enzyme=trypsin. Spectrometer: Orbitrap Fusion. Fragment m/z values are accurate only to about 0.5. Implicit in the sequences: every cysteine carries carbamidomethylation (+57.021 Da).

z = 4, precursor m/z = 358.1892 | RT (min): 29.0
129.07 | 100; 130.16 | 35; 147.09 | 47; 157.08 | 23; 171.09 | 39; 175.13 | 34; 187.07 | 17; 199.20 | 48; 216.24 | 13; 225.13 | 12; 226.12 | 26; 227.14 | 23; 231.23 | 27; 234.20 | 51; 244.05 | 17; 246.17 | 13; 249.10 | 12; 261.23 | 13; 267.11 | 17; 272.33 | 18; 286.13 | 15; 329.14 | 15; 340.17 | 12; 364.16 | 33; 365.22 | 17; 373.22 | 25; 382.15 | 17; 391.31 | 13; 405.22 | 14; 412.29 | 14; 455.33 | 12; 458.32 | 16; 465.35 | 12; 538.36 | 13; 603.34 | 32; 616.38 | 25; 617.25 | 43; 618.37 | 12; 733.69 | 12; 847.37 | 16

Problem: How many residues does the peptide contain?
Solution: 12 residues long.

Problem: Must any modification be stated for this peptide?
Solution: The answer is no.

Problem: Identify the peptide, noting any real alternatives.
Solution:
1. IILDKHEDTMSK (very strong)

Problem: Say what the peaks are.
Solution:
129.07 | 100 y1-H2O; 130.16 | 35 n/a; 147.09 | 47 y1; 157.08 | 23 n/a; 171.09 | 39 n/a; 175.13 | 34 n/a; 187.07 | 17 n/a; 199.20 | 48 a2; 216.24 | 13 y2-H2O; 225.13 | 12 n/a; 226.12 | 26 n/a; 227.14 | 23 n/a; 231.23 | 27 n/a; 234.20 | 51 y2; 244.05 | 17 n/a; 246.17 | 13 n/a; 249.10 | 12 n/a; 261.23 | 13 n/a; 267.11 | 17 n/a; 272.33 | 18 n/a; 286.13 | 15 n/a; 329.14 | 15 n/a; 340.17 | 12 b3; 364.16 | 33 y9+++; 365.22 | 17 y3; 373.22 | 25 n/a; 382.15 | 17 n/a; 391.31 | 13 n/a; 405.22 | 14 n/a; 412.29 | 14 n/a; 455.33 | 12 b4; 458.32 | 16 n/a; 465.35 | 12 n/a; 538.36 | 13 n/a; 603.34 | 32 n/a; 616.38 | 25 n/a; 617.25 | 43 n/a; 618.37 | 12 n/a; 733.69 | 12 n/a; 847.37 | 16 y7

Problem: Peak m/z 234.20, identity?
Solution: Identity of m/z 234.20: y2 - the last 2 residues (SK), charge 1+.

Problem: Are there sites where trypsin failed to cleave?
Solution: 1 missed, following K5.

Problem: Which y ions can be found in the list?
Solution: y1, y2, y3, y7 and y9.

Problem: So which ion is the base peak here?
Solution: At m/z 129.07 the ion is y1-H2O, which denotes the last residue (K), charge 1+ after loss of water.